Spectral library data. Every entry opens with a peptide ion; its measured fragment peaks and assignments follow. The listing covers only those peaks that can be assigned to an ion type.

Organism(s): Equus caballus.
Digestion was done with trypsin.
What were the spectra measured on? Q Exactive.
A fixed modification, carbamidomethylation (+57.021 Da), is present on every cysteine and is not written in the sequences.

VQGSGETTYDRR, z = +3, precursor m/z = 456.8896
101.072 93 immonium Q
102.056 171 immonium E
112.087 169 immonium R-NH3
117.066 99 GS-CO internal
136.076 108 immonium Y
145.061 157 GS internal
166.114 420 y2++
175.119 716 y1
187.072 259 GE internal
211.108 211 b2-NH3
228.135 240 b2
274.103 130 SGE internal
313.209 104 y2-H2O
314.194 173 y2-NH3
331.221 580 y2
406.206 306 y6++
499.240 222 y8++
542.755 104 y9++
562.260 137 y10-H2O++
571.266 999 y10++
592.287 170 y4-NH3
626.292 83 y11-H2O++
626.784 514 y11-NH3++
635.295 168 y11++
693.330 112 y5-NH3
794.377 170 y6-NH3
Match confidence: 0.99